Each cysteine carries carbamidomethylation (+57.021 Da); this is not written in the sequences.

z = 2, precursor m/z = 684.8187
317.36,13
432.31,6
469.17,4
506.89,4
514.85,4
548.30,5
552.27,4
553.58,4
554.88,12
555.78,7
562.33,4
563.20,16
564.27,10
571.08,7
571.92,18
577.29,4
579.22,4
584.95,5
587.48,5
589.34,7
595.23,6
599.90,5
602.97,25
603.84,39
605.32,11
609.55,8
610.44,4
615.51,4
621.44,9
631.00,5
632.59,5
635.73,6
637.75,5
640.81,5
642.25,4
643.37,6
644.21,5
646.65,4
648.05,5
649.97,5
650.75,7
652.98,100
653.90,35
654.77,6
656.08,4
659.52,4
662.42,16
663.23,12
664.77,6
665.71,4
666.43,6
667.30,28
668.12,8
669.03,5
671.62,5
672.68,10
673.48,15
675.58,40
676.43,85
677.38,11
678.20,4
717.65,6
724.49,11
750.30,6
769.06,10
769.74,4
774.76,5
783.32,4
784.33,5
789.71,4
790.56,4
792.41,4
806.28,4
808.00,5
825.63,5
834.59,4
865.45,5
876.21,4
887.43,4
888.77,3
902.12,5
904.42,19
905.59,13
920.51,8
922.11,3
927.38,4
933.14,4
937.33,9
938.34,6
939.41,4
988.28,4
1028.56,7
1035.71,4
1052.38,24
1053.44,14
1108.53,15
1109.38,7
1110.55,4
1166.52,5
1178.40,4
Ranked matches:
  YPGM(ox)GNAVMDLGK (confidence 98%)
Modifications: oxidation on M4 | Monoisotopic mass: 1367.6214 Da | Mass error: +1.1 ppm | Stretches of unproven order: Y1-P2, G3-M4, G5-A7, L11-K13
Interpreted peaks:
317.36: y3+
432.31: y4+
554.88: y11++
563.20: y5+
662.42: y6+
675.58: precursor-H2O++
806.28: b8+
887.43: y9-NH3+
904.42: y9+
905.59: y9+ isotope
937.33: b9+
938.34: b9+ isotope
1052.38: b10+
1053.44: b10+ isotope
1108.53: y11+
1109.38: y11+ isotope

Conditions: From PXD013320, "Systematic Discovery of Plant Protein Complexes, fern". The sample was obtained from Ceratopteris richardii. Recorded for this sample: run type: fraction series; material: frond extract; extract: native extract, size exclusion chromatography. Enzyme used for proteolysis: trypsin. The measurements were made on Orbitrap Fusion. Fragments were measured at unit resolution, so match them within 0.5 m/z.